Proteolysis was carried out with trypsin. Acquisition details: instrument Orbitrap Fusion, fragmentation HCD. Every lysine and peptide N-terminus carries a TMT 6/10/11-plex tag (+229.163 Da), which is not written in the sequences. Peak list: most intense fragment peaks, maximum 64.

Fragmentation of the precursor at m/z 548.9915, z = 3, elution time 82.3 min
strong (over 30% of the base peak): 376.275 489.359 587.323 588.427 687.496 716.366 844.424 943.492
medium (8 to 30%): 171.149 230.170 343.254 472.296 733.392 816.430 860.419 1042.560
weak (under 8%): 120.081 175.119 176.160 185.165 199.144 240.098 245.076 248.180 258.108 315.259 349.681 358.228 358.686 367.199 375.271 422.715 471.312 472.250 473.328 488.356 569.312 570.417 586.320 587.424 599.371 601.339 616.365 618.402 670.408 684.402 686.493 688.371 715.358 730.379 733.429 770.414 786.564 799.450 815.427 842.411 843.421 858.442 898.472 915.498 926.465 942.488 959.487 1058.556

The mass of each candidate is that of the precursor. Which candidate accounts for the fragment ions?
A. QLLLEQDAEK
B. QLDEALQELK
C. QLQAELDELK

QLQAELDELK, choice C. b and y ion matches: 3 for A, 5 for B and 9 for C.

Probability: 99%
Assigned peaks: 489.36: y2; 376.28: y1; 230.17: whole tag; 799.45: b5; 599.37: b3; 670.41: b4; 471.31: b2; 733.43: y4; 358.23: b1; 618.40: y3